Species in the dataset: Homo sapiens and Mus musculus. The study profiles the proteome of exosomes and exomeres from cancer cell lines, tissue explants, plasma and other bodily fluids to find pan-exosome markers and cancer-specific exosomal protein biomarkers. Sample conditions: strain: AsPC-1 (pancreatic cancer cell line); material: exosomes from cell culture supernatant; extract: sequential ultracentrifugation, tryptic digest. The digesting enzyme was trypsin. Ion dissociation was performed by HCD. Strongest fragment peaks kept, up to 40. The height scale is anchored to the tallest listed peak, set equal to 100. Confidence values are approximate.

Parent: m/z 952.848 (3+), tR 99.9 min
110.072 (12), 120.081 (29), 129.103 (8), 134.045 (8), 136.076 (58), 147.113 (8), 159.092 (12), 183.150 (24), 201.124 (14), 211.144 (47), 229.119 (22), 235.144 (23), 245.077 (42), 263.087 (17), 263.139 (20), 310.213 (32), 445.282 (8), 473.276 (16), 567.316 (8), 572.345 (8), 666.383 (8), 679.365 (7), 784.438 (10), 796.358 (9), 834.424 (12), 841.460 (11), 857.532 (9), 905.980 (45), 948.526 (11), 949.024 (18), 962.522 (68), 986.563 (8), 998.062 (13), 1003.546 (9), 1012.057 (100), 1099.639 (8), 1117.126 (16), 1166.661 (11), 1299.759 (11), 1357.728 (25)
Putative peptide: FRIVLLDESFHPLNELVPLVYVED
Estimated confidence: 99%
Alternative assignments: none
Mods: none; Molecular formula: C135H206N30O38; Calculated monoisotopic mass: 2855.5109 Da; Cleavages seen: 12 of 23; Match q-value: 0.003; Protein: Alpha-2-macroglobulin (A2M, Q7SIH1); Position in protein: 146-169; Organism: Bos taurus; Neutral mass: 2855.522 Da; Cleavage: one end was not made by the enzyme
Fragment annotation:
imm. H	110.072
imm. F	120.081
y1	134.045
imm. Y	136.076
internal PL-CO	183.150
internal LD-CO	201.124
internal PL	211.144
internal LD	229.119
internal VY-CO	235.144
y2-H2O	245.077
y2	263.087
internal VY	263.139
internal LVP	310.213
internal PLVY	473.276
internal PLNEL	567.316
internal PLVYV	572.345
internal PLNELV	666.383
b11++	679.365
b13++	784.438
y7	834.424
b14++	841.460
b7	857.532
b15++	905.980
b16++	962.522
b8	986.563
b17-NH3++	1003.546
b17++	1012.057
b19++	1117.126
b20++	1166.661
b11	1357.728